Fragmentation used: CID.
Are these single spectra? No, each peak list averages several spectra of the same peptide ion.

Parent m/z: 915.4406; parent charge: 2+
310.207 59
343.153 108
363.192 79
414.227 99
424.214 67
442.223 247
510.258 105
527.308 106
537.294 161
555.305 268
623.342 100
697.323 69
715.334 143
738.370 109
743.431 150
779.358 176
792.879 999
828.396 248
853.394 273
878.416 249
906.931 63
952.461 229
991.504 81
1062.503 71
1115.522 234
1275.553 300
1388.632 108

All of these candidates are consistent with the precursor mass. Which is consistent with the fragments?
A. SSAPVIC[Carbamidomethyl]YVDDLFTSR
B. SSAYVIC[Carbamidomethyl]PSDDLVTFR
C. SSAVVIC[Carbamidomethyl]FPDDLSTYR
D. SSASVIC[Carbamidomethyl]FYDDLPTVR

Choice A, SSAPVIC[Carbamidomethyl]YVDDLFTSR. A count of matched b and y ions gives 15 for A, 4 for B, 2 for C and 2 for D.

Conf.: firm, 99%
Peak identities: [(310.21, "int(PVI)"), (343.15, "b4"), (363.19, "y3"), (414.23, "a5"), (424.21, "b5-H2O"), (442.22, "b5"), (510.26, "y4"), (527.31, "a6"), (537.29, "b6-H2O"), (555.31, "b6"), (623.34, "y5"), (697.32, "b7-H2O"), (715.33, "b7"), (738.37, "y6"), (792.88, "y13 2+"), (828.40, "y14 2+"), (853.39, "y7"), (952.46, "y8"), (1115.52, "y9"), (1275.55, "y10"), (1388.63, "y11")]